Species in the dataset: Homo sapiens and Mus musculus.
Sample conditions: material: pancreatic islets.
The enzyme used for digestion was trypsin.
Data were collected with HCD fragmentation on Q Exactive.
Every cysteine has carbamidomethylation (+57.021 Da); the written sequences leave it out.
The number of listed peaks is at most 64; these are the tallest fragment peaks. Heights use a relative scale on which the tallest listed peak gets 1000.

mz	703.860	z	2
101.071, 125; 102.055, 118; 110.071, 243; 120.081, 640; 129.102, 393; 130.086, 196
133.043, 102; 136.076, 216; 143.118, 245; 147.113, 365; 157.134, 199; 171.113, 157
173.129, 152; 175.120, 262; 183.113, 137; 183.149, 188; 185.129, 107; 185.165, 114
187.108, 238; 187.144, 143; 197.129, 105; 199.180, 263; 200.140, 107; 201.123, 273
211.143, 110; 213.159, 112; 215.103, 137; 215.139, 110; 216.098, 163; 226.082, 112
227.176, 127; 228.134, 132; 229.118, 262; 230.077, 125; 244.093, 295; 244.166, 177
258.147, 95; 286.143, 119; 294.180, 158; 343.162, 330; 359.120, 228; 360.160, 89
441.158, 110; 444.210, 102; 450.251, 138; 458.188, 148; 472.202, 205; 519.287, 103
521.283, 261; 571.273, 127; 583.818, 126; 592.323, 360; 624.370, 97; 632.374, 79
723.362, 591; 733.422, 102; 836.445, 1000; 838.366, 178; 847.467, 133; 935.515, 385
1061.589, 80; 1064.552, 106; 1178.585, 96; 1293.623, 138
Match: IDNEVLMAAFQR
Chance of being right: 0.99
PTMs: none; Molecular formula: C61H99N17O19S; Explained intensity: 54%; Source protein: Protein mono-ADP-ribosyltransferase PARP9 (PARP9, Q8IXQ6); Measured neutral mass: 1405.705 Da; Order not fixed by the main ion series: F10-Q11
Ion assignments:
101.071, 125 <imm(Q)>; 102.055, 118 <imm(E)>; 110.071, 243 <unassigned>; 120.081, 640 <imm(F)>; 129.102, 393 <unassigned>; 130.086, 196 <unassigned>
133.043, 102 <unassigned>; 136.076, 216 <unassigned>; 143.118, 245 <unassigned>; 147.113, 365 <unassigned>; 157.134, 199 <unassigned>; 171.113, 157 <unassigned>
173.129, 152 <unassigned>; 175.120, 262 <y1>; 183.113, 137 <unassigned>; 183.149, 188 <unassigned>; 185.129, 107 <unassigned>; 185.165, 114 <int(VL-CO)>
187.108, 238 <unassigned>; 187.144, 143 <unassigned>; 197.129, 105 <unassigned>; 199.180, 263 <unassigned>; 200.140, 107 <unassigned>; 201.123, 273 <a2>
211.143, 110 <unassigned>; 213.159, 112 <int(VL)>; 215.103, 137 <unassigned>; 215.139, 110 <unassigned>; 216.098, 163 <int(NE-CO)>; 226.082, 112 <int(NE-H2O)>
227.176, 127 <unassigned>; 228.134, 132 <unassigned>; 229.118, 262 <b2>; 230.077, 125 <int(DN)>; 244.093, 295 <int(NE)>; 244.166, 177 <unassigned>
258.147, 95 <unassigned>; 286.143, 119 <unassigned>; 294.180, 158 <unassigned>; 343.162, 330 <b3>; 359.120, 228 <int(DNE)>; 360.160, 89 <unassigned>
441.158, 110 <unassigned>; 444.210, 102 <a4>; 450.251, 138 <y3>; 458.188, 148 <int(DNEV)>; 472.202, 205 <b4>; 519.287, 103 <unassigned>
521.283, 261 <y4>; 571.273, 127 <b5>; 583.818, 126 <unassigned>; 592.323, 360 <y5>; 624.370, 97 <unassigned>; 632.374, 79 <unassigned>
723.362, 591 <y6>; 733.422, 102 <unassigned>; 836.445, 1000 <y7>; 838.366, 178 <unassigned>; 847.467, 133 <unassigned>; 935.515, 385 <y8>
1061.589, 80 <unassigned>; 1064.552, 106 <y9>; 1178.585, 96 <y10>; 1293.623, 138 <y11>